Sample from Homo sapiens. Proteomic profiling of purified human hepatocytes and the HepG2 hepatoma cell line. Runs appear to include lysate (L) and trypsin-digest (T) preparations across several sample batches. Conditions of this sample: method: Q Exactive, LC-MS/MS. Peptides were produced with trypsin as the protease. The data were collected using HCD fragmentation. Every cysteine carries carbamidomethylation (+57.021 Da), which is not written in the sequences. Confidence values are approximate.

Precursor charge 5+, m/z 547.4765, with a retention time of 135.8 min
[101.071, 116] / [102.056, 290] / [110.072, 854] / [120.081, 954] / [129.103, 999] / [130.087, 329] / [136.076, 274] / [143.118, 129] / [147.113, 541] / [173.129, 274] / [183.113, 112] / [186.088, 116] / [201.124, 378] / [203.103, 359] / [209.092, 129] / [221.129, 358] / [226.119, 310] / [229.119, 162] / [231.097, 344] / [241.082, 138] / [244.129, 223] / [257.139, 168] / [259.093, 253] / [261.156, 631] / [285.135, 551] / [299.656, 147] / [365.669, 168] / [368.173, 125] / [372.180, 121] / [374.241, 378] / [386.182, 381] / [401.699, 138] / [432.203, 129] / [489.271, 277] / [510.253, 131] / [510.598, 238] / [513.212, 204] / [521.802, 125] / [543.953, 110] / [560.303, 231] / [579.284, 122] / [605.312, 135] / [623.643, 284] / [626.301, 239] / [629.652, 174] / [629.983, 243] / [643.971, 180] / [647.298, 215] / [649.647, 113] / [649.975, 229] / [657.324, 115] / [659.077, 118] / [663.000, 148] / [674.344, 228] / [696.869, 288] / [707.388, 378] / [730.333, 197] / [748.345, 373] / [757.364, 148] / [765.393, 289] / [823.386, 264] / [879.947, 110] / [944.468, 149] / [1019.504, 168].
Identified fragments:
* 101.071 = immonium Q
* 102.056 = immonium E
* 110.072 = immonium H
* 120.081 = immonium F
* 129.103 = y1-H2O
* 130.087 = y1-NH3
* 147.113 = y1
* 173.129 = TV-CO internal
* 183.113 = TV-H2O internal
* 186.088 = NA internal
* 201.124 = TV internal
* 221.129 = a2
* 229.119 = VE internal
* 231.097 = EE-CO internal
* 241.082 = EE-H2O internal
* 244.129 = y2-NH3
* 257.139 = FH-CO internal
* 259.093 = EE internal
* 261.156 = y2
* 285.135 = FH internal
* 365.669 = b6-H2O^2
* 368.173 = b3-H2O
* 374.241 = y3
* 386.182 = b3
* 432.203 = FHF internal
* 489.271 = y4
* 510.598 = y13^3
* 560.303 = y5
* 629.652 = y16^3
* 629.983 = y16^3 iso1
* 647.298 = b5
* 649.647 = b16^3
* 657.324 = y6-NH3
* 674.344 = y6
* 696.869 = y12^2
* 730.333 = b6-H2O
* 748.345 = b6
* 765.393 = y13^2
Call: TFHFNTVEEVHSRFQSLNADINK, probability 0.99
PTMs: none
Chemical formula: C121H181N35O38
Calculated mass: 2732.3307 Da
Error: +5.6 ppm
Bond coverage: 13 of 22
Precursor neutral mass: 2732.346 Da